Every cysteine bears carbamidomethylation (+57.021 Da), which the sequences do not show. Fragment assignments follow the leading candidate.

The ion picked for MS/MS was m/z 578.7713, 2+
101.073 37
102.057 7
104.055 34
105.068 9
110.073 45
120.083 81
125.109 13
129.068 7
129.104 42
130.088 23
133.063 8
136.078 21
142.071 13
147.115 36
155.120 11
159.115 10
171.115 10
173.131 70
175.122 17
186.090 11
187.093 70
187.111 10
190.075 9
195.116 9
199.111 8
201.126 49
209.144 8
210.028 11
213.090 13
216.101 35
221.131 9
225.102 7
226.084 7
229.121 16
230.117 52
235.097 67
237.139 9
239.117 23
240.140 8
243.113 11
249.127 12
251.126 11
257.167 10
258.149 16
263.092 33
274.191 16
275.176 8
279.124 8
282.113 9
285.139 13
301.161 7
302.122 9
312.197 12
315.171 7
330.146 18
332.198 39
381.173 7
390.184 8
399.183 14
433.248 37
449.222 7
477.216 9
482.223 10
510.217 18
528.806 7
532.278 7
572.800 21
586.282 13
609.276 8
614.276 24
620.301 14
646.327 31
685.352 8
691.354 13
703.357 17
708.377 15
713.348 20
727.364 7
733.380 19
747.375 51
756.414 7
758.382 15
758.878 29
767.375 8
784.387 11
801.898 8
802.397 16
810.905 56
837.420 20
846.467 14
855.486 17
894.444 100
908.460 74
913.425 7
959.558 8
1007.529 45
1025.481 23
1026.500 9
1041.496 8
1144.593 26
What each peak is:
175.122,y1
274.191,y2
532.278,y4
646.327,y5
747.375,y6
894.444,y7
1025.481,y8
263.092,b2
257.167,y2-NH3
235.097,a2
102.057,Imm-E
104.055,Imm-M
120.083,Imm-F
Putative peptide: MMFTNEEVR
P(correct): 99%
Runners-up: none in contention
Calculated monoisotopic mass: 1155.5053 Da
Precursor error: +19.7 ppm
Share of listed intensity explained: 23%
Cleavages seen: 7 of 8
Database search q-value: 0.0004
Source protein: Putative HTH-type transcriptional regulator (BTBSAS_160007, A0A2X0Q182)
Residues the ladder does not order: none

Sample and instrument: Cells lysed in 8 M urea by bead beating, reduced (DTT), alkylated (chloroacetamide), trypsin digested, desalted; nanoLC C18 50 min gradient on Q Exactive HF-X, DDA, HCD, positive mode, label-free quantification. Recorded for this sample: material: bacterial cells; medium: meat simulation medium; time: exponential growth phase. Proteins were digested with trypsin. Instrument used: Q Exactive HF-X. Fragmentation used: HCD.